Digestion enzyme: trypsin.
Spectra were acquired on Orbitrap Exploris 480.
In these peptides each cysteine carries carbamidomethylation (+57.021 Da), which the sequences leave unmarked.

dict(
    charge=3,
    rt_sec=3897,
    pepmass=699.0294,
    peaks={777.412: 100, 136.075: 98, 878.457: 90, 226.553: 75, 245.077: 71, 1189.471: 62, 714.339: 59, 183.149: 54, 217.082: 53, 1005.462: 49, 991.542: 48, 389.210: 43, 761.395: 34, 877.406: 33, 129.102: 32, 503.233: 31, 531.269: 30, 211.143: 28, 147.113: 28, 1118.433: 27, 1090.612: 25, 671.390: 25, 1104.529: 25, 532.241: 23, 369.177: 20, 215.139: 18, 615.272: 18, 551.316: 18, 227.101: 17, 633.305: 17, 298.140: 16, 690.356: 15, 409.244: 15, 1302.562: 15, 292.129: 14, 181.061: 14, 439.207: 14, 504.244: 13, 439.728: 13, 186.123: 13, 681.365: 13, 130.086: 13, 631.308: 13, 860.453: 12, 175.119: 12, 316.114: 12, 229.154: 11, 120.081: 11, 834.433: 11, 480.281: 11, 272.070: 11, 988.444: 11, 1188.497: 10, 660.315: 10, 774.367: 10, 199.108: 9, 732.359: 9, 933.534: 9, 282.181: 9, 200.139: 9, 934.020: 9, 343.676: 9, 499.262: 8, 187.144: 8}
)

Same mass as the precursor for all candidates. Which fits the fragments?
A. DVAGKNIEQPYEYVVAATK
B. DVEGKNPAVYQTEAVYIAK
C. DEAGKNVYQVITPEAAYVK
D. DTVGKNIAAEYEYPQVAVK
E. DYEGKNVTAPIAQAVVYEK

C, that is, DEAGKNVYQVITPEAAYVK. Matched b and y ions stand at 1 for A, 1 for B, 19 for C, 2 for D and 1 for E.

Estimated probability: 99%
Peak annotations:
129.102 y1-H2O
130.086 y1-NH3
136.075 imm. Y
147.113 y1
186.123 int GK
187.144 int IT-CO
199.108 int TP
215.139 int IT
217.082 a2
227.101 int PE
229.154 y2-NH3
245.077 b2
292.129 int YQ
298.140 int PEA
316.114 b3
369.177 int PEAA
389.210 y7²⁺
409.244 y3
439.207 b8²⁺
439.728 y8²⁺
480.281 y4
503.233 b9²⁺
532.241 int PEAAY
551.316 y5
615.272 b6
631.308 int PEAAYV
714.339 b7
777.412 y7
860.453 y8-H2O
877.406 b8
878.457 y8
988.444 b9-NH3
991.542 y9
1005.462 b9
1090.612 y10
1104.529 b10